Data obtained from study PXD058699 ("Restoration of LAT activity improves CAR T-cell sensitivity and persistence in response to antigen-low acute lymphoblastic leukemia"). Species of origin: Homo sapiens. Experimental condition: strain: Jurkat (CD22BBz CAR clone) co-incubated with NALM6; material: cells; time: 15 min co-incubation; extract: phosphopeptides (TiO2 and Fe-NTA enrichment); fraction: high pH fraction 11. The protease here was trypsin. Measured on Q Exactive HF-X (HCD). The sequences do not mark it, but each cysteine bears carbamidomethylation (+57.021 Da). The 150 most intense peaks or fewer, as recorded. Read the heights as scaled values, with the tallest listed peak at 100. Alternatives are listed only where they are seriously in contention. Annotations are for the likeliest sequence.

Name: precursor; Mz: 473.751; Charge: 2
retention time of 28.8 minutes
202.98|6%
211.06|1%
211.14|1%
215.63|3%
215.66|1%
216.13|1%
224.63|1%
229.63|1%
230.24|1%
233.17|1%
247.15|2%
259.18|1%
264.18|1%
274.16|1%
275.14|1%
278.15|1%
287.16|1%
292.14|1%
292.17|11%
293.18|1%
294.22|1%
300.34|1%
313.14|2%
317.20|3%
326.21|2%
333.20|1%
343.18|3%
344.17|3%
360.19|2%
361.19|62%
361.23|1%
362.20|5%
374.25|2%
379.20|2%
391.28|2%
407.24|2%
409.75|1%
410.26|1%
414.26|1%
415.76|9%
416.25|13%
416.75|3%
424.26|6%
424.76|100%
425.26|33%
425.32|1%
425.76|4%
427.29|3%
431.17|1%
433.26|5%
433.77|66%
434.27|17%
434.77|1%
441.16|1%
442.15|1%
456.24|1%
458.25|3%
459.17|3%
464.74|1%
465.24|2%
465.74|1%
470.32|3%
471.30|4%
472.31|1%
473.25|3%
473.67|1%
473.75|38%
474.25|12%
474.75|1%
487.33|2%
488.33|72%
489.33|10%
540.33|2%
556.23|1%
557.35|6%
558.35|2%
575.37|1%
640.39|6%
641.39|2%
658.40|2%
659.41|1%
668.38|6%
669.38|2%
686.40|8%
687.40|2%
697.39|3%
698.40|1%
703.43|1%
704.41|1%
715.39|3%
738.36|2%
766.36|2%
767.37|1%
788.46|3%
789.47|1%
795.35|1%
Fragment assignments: 294.22 -> y2 +IR[Label:13C(6)], 391.28 -> y3 +P, 488.33 -> y4 +P, 292.17 -> b2 +R[Label:13C(6)]E, 459.17 -> b3 +S[Phospho], 766.36 -> b6 +PPI, 374.25 -> y3-NH3, 470.32 -> y4-H2O, 471.30 -> y4-NH3, 557.35 -> y5-H3PO4, 686.40 -> y6-H3PO4, 274.16 -> b2-H2O, 275.14 -> b2-NH3, 361.19 -> b3-H3PO4, 441.16 -> b3-H2O, 442.15 -> b3-NH3, 458.25 -> b4-H3PO4, 229.63 -> b4-H3PO4++, 278.15 -> b5-H3PO4++, 668.38 -> b6-H3PO4, 264.18 -> a2, 431.17 -> a3, 738.36 -> a6, 424.76 -> parent-H3PO4++, 464.74 -> parent-H2O++, 465.24 -> parent-NH3++, 473.75 -> parent++, 211.14 -> PI internal, 293.18 -> b2 isotope, 362.20 -> b3-H3PO4 isotope, 425.26 -> parent-H3PO4++ isotope, 425.76 -> parent-H3PO4++ 2nd isotope, 465.74 -> parent-NH3++ isotope, 472.31 -> y4-NH3 isotope, 474.25 -> parent++ isotope, 474.75 -> parent++ 2nd isotope, 489.33 -> y4 isotope, 558.35 -> y5-H3PO4 isotope, 669.38 -> b6-H3PO4 isotope, 687.40 -> y6-H3PO4 isotope, 767.37 -> b6 isotope
Putative peptide: R[Label:13C(6)]ES[Phospho]PPIR[Label:13C(6)] 0.99
Formula: C24[13C]12H64N13O14P
Calculated mass: 945.4836 Da
Explained intensity: 67%
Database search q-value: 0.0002
Source protein: Nuclear receptor corepressor 1 (NCOR1, O75376)
Location: 1320-1326
Protein's organism: Homo sapiens